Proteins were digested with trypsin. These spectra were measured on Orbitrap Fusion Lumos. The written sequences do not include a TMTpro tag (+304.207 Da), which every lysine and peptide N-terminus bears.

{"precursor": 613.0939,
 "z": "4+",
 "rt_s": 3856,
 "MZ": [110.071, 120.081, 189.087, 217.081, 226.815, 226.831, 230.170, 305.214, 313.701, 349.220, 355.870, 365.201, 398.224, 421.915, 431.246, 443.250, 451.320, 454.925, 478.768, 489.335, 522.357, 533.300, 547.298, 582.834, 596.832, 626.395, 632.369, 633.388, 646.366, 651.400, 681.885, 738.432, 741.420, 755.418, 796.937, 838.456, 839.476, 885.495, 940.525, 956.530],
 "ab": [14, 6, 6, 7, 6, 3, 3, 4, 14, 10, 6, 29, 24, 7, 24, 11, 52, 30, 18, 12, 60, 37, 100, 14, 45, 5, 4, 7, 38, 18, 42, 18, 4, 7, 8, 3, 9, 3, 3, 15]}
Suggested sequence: LAHAMGAHVVAFTTSEAK
P(correct): 0.99
Close rivals: none
PTMs: only the fixed ones; Molecular formula: C97[13C]14H179N25[15N]4O30S; Calculated monoisotopic mass: 2448.3444 Da; Precursor mass error: +0.8 ppm; Bond coverage: 15 of 17
Peak labels:
mz,ion
547.298,b8++
522.357,y2+
451.320,y1+
596.832,b9++
681.885,b11++
646.366,b10++
454.925,b11+++
365.201,b8+++
398.224,b9+++
431.246,b10+++
478.768,b7++
651.400,y3+
738.432,y4+
956.530,b7+
313.701,b3++
110.071,imm(H)
489.335,b2+
443.250,b6++
349.220,b4++
839.476,y5+
796.937,b13-H2O++
755.418,b12++
633.388,y3-H2O+
217.081,internal SE
120.081,imm(F)
189.087,internal TS
626.395,b3+
305.214,intact tag
885.495,b6+
940.525,y6+